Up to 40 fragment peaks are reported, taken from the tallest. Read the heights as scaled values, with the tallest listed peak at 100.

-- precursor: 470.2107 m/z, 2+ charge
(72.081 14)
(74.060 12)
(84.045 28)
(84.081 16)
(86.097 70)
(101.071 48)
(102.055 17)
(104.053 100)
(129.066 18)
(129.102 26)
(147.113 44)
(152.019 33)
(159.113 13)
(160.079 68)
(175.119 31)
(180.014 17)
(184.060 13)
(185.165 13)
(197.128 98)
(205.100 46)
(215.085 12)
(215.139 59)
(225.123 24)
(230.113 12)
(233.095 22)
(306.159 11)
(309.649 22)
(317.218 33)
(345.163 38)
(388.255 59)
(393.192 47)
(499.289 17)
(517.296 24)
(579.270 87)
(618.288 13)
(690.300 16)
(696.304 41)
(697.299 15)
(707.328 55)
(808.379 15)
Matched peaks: 175.119 -> y1 +R; 306.159 -> y2 +M; 393.192 -> y3 +S; 579.270 -> y4 +W; 707.328 -> y5 +Q; 808.379 -> y6 +T; 233.095 -> b2 +MT; 690.300 -> y5-NH3; 345.163 -> y5-H2O^2; 215.085 -> b2-H2O; 205.100 -> a2; 74.060 -> imm(T); 84.045 -> imm(Q-NH3); 101.071 -> imm(Q); 104.053 -> imm(M)
Sequence: MTQWSMR (very strong, 99%)
Chemical formula: C39H62N12O11S2 | Monoisotopic mass: 938.4102 Da | Mass error: -3.6 ppm | Bond coverage: 6 of 6 | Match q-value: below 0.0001 | Residues whose order the peaks leave open: none

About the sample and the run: The sample is from Maribacter sp. MAR_2009_72. Proteolytic enzyme: trypsin. Mass spectrometer: Q Exactive HF. Fragmentation method: HCD.